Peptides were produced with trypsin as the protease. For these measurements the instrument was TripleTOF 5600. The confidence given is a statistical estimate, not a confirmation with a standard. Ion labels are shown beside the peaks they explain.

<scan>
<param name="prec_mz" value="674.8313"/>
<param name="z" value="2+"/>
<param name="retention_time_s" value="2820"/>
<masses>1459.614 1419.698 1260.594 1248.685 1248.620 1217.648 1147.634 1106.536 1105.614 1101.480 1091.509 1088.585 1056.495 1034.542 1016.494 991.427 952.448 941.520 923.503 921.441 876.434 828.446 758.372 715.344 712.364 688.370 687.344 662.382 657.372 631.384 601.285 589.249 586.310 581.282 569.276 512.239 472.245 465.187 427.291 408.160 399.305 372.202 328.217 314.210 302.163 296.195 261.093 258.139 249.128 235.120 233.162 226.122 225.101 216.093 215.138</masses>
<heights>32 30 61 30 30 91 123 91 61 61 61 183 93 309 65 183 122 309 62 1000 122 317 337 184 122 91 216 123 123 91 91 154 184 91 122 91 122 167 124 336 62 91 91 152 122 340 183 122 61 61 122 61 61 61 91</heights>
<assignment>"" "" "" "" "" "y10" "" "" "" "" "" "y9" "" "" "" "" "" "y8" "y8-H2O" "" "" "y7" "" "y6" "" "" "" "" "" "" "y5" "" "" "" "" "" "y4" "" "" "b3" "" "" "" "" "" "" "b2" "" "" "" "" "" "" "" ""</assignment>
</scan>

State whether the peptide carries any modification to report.
Nope.

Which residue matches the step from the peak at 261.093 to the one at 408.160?
The difference is 147.067, which corresponds to phenylalanine (F), residue mass 147.068.

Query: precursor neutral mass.
By the relation M = (m/z − 1.00728) × 2, M is 1347.648 Da.

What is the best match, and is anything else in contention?
MEFLLNEHSTK (99%)

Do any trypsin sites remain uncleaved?
Count: 0.